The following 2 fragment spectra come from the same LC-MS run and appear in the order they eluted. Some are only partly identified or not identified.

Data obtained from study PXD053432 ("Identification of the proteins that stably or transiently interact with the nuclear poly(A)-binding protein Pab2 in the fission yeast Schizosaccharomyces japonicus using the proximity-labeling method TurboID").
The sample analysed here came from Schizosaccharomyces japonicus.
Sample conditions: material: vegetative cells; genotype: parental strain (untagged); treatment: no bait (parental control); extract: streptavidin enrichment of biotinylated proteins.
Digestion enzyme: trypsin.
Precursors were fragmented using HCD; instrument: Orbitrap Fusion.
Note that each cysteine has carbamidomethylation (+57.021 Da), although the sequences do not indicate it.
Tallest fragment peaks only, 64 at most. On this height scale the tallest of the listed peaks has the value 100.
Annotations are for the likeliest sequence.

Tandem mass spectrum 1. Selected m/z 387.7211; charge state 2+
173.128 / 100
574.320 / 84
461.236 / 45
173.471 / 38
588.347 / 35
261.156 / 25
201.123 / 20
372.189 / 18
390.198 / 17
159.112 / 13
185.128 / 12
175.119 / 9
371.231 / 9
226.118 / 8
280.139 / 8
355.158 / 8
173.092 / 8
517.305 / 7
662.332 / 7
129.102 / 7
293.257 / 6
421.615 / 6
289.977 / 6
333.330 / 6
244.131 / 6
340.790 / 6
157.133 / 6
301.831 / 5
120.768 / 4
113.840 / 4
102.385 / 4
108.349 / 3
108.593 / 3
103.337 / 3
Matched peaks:
261.156	y2 +NK
390.198	y3 +E
461.236	y4 +A
574.320	y5 +L
201.123	b2 +SI
129.102	y1-H2O
244.131	y2-NH3
372.189	y3-H2O
173.128	a2
157.133	internal LA-CO
185.128	internal LA
Potential peptides: {"SILAENK": 0.80}

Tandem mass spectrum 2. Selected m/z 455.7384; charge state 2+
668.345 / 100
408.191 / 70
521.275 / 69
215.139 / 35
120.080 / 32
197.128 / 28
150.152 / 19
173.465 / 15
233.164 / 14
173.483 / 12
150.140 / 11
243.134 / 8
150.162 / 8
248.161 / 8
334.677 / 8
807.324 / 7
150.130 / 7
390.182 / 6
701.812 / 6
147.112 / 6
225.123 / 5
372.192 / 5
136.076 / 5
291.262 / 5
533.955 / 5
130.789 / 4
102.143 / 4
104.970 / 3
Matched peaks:
147.112	y1 +K
248.161	y2 +T
408.191	y3 +C
521.275	y4 +L
668.345	y5 +F
334.677	y5(2+)
243.134	b2 +EI
390.182	y3-H2O
225.123	b2-H2O
372.192	b3-H2O
215.139	a2
120.080	F immonium
Potential peptides: {"EIFLCTK": 0.95}